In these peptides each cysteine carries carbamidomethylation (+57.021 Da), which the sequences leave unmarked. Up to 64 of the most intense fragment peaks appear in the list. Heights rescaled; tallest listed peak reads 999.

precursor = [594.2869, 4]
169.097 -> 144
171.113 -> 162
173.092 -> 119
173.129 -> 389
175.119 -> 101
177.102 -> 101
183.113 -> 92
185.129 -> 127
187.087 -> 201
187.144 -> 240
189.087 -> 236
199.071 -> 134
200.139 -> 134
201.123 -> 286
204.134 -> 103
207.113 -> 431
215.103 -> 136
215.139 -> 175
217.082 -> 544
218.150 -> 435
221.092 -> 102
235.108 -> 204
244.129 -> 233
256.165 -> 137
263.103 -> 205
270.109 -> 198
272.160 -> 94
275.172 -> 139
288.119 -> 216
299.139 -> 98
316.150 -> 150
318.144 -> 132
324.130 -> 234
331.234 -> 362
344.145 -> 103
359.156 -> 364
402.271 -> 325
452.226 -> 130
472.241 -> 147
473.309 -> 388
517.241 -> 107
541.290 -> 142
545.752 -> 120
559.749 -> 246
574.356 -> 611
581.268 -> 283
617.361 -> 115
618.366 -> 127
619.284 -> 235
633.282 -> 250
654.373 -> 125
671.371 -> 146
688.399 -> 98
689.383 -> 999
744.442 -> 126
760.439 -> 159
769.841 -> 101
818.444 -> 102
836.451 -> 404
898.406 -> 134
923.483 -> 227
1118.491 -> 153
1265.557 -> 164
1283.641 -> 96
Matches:
1. N(deam)AHKEPGYYGFWSFDTAALAK - 95%
Formula: C112H152N26O32
Calculated mass: 2373.1066 Da
Share of listed intensity explained: 70%
Backbone bonds with an ion: 14 of 20
Order not fixed by the main ion series: N1-H3, P6-Y8, Y9-G10, A20-K21
Ions assigned: y2 = 218.150, y3 = 331.234, y4 = 402.271, y5 = 473.309, y6 = 574.356, y7 = 689.383, y8 = 836.451, y9 = 923.483, b3 = 324.130, b4 = 452.226, b5 = 581.268, b8 = 898.406, b10 = 1118.491, b10^2+ = 559.749, b11 = 1265.557, b11^2+ = 633.282, b13^2+ = 769.841, y2-H2O = 200.139, y2-NH3 = 201.123, y7-H2O = 671.371, y8-H2O = 818.444, internal TA = 173.092, internal AL = 185.129, internal DT-CO = 189.087, internal DT-H2O = 199.071, internal SF-CO = 207.113, internal DT = 217.082, internal GY = 221.092, internal SF = 235.108, internal TAA = 244.129, internal AAL = 256.165, internal FD = 263.103, internal DTA-H2O = 270.109, internal DTA = 288.119, internal PGY = 318.144, internal DTAA = 359.156

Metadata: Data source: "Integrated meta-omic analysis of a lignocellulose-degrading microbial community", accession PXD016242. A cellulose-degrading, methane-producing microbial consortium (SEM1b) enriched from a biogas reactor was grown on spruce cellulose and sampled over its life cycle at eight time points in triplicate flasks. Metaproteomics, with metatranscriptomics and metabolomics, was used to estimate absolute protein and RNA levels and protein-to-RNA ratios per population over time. Sample conditions: organism: SEM1b microbial consortium (Ruminiclostridium thermocellum, Coprothermobacter proteolyticus, Methanothermobacter thermautotrophicus and others); material: cells from culture; medium: spruce cellulose medium; time: 23 h. enzyme=trypsin. Instrument = Q Exactive; fragmentation = HCD.